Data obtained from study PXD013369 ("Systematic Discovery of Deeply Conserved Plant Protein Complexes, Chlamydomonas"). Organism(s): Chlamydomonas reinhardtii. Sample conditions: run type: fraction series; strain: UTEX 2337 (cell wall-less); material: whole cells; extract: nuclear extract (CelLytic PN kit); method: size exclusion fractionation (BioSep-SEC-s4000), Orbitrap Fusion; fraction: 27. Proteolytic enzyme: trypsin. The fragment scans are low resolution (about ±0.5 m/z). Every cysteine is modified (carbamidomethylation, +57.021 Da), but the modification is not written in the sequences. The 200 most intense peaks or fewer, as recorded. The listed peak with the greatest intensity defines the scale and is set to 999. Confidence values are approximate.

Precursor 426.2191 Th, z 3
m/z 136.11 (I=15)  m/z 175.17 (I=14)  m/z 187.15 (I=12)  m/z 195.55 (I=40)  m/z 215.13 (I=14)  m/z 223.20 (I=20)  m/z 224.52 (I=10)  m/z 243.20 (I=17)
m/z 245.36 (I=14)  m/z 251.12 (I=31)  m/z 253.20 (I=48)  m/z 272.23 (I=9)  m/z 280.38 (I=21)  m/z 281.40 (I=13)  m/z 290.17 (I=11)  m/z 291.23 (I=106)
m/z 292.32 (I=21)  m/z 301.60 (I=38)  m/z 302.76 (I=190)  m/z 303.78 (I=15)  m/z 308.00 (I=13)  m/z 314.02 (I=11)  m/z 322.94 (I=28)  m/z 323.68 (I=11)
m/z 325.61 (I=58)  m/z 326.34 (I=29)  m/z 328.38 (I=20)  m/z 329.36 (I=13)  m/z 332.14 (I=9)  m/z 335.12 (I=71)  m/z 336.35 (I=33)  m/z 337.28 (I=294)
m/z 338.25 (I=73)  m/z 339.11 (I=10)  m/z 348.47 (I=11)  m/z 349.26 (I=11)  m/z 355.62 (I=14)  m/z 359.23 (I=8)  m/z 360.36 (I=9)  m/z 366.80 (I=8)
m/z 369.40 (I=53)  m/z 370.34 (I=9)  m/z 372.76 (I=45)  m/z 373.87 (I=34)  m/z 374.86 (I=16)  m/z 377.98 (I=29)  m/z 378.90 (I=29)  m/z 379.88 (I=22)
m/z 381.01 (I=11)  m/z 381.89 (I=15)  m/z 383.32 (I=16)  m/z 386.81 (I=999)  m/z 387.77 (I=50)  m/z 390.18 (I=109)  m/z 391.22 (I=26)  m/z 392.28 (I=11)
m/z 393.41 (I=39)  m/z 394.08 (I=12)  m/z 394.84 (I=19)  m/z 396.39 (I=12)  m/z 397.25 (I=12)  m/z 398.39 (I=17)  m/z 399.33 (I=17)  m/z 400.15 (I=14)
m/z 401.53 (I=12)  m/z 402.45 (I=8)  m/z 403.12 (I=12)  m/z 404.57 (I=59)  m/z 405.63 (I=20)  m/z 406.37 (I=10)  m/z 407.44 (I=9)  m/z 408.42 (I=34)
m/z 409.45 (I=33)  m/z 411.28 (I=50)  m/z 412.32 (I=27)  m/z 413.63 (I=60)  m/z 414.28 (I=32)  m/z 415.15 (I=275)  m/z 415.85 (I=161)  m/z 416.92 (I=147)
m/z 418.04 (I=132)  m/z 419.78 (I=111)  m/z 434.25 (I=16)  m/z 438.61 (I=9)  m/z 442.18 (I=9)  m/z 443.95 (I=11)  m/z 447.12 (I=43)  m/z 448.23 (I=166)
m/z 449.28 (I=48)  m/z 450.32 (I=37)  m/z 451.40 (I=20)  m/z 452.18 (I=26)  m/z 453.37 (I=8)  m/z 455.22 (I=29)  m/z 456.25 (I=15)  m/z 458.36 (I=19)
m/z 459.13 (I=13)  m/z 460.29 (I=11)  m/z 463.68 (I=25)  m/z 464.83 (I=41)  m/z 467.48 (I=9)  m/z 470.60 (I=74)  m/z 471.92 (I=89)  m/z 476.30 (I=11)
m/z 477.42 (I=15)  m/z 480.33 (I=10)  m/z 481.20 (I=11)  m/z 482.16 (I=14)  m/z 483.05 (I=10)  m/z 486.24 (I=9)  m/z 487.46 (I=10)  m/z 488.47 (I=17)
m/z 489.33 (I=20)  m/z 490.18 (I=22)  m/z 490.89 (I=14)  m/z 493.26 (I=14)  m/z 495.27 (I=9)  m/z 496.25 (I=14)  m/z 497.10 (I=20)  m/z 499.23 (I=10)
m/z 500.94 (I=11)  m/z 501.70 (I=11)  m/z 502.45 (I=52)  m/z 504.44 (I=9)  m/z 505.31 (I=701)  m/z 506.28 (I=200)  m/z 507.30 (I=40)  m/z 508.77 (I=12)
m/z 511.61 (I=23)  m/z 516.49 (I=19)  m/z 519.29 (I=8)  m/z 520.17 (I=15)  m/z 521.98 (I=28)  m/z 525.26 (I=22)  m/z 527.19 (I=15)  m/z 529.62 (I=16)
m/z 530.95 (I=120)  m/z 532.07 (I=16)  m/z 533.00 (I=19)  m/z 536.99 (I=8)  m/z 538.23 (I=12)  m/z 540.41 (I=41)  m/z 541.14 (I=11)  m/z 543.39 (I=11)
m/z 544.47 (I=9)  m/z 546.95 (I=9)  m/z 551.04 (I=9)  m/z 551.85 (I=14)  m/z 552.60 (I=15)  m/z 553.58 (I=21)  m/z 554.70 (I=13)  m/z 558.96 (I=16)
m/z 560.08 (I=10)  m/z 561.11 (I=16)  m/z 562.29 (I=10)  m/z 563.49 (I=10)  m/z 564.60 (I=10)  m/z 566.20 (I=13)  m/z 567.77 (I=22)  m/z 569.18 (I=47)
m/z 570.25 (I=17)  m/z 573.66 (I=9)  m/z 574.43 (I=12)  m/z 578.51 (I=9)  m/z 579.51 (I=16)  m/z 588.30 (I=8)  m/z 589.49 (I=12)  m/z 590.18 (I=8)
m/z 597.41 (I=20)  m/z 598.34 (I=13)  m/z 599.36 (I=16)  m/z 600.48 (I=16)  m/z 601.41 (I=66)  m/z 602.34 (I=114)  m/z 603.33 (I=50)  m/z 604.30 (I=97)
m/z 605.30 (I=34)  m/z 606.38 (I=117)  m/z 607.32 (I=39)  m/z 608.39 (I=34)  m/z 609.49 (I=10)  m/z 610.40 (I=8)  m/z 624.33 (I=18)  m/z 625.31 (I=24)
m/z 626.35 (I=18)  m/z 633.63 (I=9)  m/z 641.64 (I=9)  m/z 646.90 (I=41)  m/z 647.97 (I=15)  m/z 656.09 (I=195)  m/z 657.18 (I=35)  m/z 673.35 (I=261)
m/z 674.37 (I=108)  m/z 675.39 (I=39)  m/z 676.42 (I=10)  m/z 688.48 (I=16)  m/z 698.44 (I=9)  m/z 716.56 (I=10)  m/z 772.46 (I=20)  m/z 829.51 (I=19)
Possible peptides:
* RSDTAAAVGLCR: 0.99
PTMs: only the fixed ones
Molecular formula: C50H89N19O18S
Calculated monoisotopic mass: 1275.6354 Da
Mass error: +0.1 ppm
Explained intensity: 44%
Bonds covered: 5 of 11
Organism: Chlamydomonas reinhardtii
Assigned peaks: 335.12: y_2, 448.23: y_3, 505.31: y_4, 604.30: y_5, 302.76: y_5^2+, 602.34: b_6, 673.35: b_7, 337.28: b_7^2+, 386.81: b_8^2+, 415.15: b_9^2+, 471.92: b_10^2+, 449.28: y_3 iso1, 506.28: y_4 iso1, 603.33: b_6 iso1, 605.30: y_5 iso1, 674.37: b_7 iso1